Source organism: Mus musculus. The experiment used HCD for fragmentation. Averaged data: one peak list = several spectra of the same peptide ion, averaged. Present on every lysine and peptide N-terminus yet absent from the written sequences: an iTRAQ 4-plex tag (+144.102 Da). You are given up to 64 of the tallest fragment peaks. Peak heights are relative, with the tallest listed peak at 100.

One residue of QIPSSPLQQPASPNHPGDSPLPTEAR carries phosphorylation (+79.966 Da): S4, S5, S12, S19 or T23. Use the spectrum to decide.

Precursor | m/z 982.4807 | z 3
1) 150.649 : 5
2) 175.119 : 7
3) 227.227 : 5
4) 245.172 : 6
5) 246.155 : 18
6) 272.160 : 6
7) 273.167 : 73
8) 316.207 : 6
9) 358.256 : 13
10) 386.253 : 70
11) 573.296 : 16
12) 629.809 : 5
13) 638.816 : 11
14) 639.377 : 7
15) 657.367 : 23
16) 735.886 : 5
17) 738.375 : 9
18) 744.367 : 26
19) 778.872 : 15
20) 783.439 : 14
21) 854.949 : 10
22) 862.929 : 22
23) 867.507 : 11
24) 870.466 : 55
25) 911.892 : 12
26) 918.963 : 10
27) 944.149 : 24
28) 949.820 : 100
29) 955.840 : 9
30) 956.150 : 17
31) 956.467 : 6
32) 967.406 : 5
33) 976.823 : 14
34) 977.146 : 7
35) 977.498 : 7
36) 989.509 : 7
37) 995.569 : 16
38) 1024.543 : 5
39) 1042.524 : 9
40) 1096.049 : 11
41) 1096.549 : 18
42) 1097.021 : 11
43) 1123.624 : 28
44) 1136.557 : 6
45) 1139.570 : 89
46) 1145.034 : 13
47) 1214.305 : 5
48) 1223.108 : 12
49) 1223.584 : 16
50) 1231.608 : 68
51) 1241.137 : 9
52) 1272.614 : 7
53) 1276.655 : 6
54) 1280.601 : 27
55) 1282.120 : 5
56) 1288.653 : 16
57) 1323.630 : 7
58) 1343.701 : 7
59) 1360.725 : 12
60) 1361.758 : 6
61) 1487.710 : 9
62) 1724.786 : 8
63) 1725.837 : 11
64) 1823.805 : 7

The answer is S12, corresponding to QIPSSPLQQPAS(ph)PNHPGDSPLPTEAR. S12 accounts for b5 at 657.367, b8 at 995.569 and b9 at 1123.624, which S5 cannot do. What is seen for y12^2+ at 638.816, y14^2+ at 744.367 and y8 at 870.466 fits S12 and does not fit S19. What is seen for b5 at 657.367, b8 at 995.569 and b9 at 1123.624 fits S12 and does not fit S4.

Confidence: confident, 99%
Ion assignments: 175.12 = y1; 245.17 = a1; 246.16 = y2; 273.17 = b1; 358.26 = a2; 386.25 = b2; 573.30 = y5; 629.81 = y12-H2O^2+; 638.82 = y12^2+; 657.37 = b5; 744.37 = y14^2+; 778.87 = y15-H3PO4^2+; 783.44 = y7; 854.95 = b15-H3PO4^2+; 862.93 = y17-H3PO4^2+; 867.51 = b7; 870.47 = y8; 949.82 = precursor-H3PO4^3+; 976.82 = precursor-NH3^3+; 977.15 = precursor-NH3^3+ isotope; 989.51 = b18-H3PO4^2+; 995.57 = b8; 1042.52 = y10; 1096.05 = y21-H3PO4^2+; 1096.55 = y21-H3PO4^2+ isotope; 1123.62 = b9; 1139.57 = y11; 1145.03 = y21^2+; 1231.61 = y24-H3PO4^2+; 1280.60 = y24^2+; 1360.73 = b12-H3PO4; 1487.71 = y14